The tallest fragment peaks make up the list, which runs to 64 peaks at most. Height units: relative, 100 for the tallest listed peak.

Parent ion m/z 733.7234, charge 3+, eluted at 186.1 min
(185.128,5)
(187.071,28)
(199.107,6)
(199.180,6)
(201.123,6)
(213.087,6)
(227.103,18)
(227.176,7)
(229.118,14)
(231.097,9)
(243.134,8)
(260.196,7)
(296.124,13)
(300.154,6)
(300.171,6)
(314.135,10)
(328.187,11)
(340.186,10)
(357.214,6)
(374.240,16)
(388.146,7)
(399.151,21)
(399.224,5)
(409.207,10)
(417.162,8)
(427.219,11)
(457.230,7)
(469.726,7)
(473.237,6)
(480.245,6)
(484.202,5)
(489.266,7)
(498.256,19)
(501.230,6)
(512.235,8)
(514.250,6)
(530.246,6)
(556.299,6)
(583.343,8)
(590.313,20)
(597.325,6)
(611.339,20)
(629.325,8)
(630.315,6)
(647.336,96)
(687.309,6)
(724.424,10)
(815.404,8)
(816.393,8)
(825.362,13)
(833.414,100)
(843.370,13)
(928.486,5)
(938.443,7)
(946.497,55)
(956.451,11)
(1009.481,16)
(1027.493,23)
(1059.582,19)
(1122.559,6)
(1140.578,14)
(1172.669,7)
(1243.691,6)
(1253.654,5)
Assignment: ETGELPESIALILWGTDNLK (confidence 99%)
Modified residues: none
Elemental formula: C99H159N23O33
Theoretical neutral mass: 2198.1471 Da
Source protein: magnesium chelatase (bchH-1, Q8KB39)
Location: 915-934
Taxon: Chlorobaculum tepidum
Observed mass: 2198.148 Da
Order taken from the database: E1-T2, G3-E4, P6-S8, L19-K20
Ion assignments:
m/z 260.196: y2
m/z 374.240: y3
m/z 489.266: y4
m/z 590.313: y5
m/z 647.336: y6
m/z 833.414: y7
m/z 946.497: y8
m/z 1059.582: y9
m/z 1172.669: y10
m/z 1243.691: y11
m/z 231.097: b2
m/z 417.162: b4
m/z 530.246: b5
m/z 843.370: b8
m/z 956.451: b9
m/z 1027.493: b10
m/z 1140.578: b11
m/z 1253.654: b12
m/z 357.214: y3-NH3
m/z 629.325: y6-H2O
m/z 630.315: y6-NH3
m/z 815.404: y7-H2O
m/z 816.393: y7-NH3
m/z 928.486: y8-H2O
m/z 213.087: b2-H2O
m/z 399.151: b4-H2O
m/z 512.235: b5-H2O
m/z 825.362: b8-H2O
m/z 938.443: b9-H2O
m/z 1009.481: b10-H2O
m/z 1122.559: b11-H2O
m/z 185.128: internal IA
m/z 187.071: internal GE
m/z 199.107: internal PE-CO
m/z 199.180: internal LI-CO
m/z 201.123: internal SI
m/z 227.103: internal PE
m/z 227.176: internal LI
m/z 243.134: internal EL
m/z 296.124: internal PES-H2O
m/z 300.154: internal GEL
m/z 300.171: internal LW
m/z 314.135: internal PES
m/z 340.186: internal ELP
m/z 388.146: internal GTDN
m/z 427.219: internal LPES
m/z 498.256: internal PESIA
m/z 611.339: internal PESIAL

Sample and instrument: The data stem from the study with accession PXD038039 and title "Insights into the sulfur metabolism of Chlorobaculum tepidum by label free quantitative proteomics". The material is from Chlorobaculum tepidum TLS. Recorded for this sample: material: whole cell lysate; time: 20 hours post incubation. Protease: trypsin. Method used for fragmentation: HCD.